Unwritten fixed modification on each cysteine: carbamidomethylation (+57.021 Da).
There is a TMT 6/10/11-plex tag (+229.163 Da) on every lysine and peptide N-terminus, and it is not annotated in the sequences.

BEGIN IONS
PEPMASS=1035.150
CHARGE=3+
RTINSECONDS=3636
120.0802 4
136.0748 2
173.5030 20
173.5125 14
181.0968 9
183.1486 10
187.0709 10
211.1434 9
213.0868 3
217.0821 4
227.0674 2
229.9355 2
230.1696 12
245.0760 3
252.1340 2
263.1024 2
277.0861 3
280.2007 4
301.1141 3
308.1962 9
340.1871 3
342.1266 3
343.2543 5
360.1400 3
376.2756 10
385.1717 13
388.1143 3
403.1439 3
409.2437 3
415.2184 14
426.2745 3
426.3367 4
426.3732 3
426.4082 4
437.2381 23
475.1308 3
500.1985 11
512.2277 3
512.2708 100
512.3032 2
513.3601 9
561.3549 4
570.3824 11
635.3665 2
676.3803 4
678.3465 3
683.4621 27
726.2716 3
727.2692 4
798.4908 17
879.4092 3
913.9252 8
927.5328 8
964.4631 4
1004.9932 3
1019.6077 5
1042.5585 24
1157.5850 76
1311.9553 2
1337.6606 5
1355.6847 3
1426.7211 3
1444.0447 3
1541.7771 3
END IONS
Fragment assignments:
ion	m/z
y4	415.2184
y5 +P	512.2708
b1 +L	343.2543
b3 +GL	513.3601
b4 +G	570.3824
b5 +I	683.4621
b6 +D	798.4908
b7 +E	927.5328
b8 +D	1042.5585
b9 +D	1157.5850
b11 +PT	1355.6847
b12 +A	1426.7211
y2-H2O	187.0709
int PL-CO	183.1486
int PL	211.1434
int DP	213.0868
int DT	217.0821
int DE-H2O	227.0674
int DE	245.0760
int EM(ox)	277.0861
int PPL	308.1962
int PLE	340.1871
int TEE-H2O	342.1266
int TEE	360.1400
int DPTA	385.1717
int TADD	403.1439
int PPLE	437.2381
int DEDD	475.1308
int PTADD	500.1985
whole tag	230.1696
Proposed sequence: LGLGIDEDDPTADDTSAAVTEEM(ox)PPLEG
How sure: 0.90
Chemical formula: C127[13C]4H208N29[15N]O54S
Monoisotopic mass: 3102.4277 Da
Bond coverage: 12 of 27
Protein match: Heat shock protein HSP 90-alpha (HSP90AA1, P07900)
Position in protein: 694-721
Organism: Homo sapiens
Measured neutral mass: 3102.428 Da

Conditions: Taxon: Homo sapiens. Conditions of this sample: material: pituitary tumour tissue; clinical group: non-functioning pituitary tumour; extract: TiO2 phosphopeptide enrichment; tmt channels: non-invasive/non-recurrent (126), invasive (127, 129), recurrent (130); fraction: bRPLC fraction 10. The digest was prepared with trypsin. How were the spectra acquired? On LTQ Orbitrap, using HCD.